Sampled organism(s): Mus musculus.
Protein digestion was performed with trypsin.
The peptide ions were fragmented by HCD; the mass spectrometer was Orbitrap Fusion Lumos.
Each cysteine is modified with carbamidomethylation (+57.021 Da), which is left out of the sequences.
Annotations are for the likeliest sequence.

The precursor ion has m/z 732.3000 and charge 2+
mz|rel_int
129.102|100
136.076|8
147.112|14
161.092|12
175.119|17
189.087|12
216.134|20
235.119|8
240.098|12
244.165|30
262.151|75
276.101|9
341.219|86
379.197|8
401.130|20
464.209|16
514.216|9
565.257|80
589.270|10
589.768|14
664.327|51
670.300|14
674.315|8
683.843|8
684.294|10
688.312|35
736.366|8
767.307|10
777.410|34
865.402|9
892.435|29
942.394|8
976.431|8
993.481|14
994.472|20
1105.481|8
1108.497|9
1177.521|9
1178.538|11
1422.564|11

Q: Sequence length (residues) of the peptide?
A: Length: 13 residues.

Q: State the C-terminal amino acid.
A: That is arginine (R).

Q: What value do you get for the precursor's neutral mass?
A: It is 1462.585 Da, since (m/z − 1.00728) × 2 gives that value.

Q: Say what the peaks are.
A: 175.119 [y1 +R], 262.151 [y2 +S], 464.209 [y4 +SD], 565.257 [y5 +T], 664.327 [y6 +V], 777.410 [y7 +L], 892.435 [y8 +D], 993.481 [y9 +T], 189.087 [b2 +ST], 589.270 [y11-H3PO4++], 161.092 [a2], 589.768 [y11-H3PO4++ isotope]

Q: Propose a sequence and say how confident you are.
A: STS(ph)DTDLVTSDSR, almost certain, 98%

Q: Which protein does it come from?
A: E3 ubiquitin-protein ligase HECW1 (Hecw1, Q8K4P8), residues 66 to 78.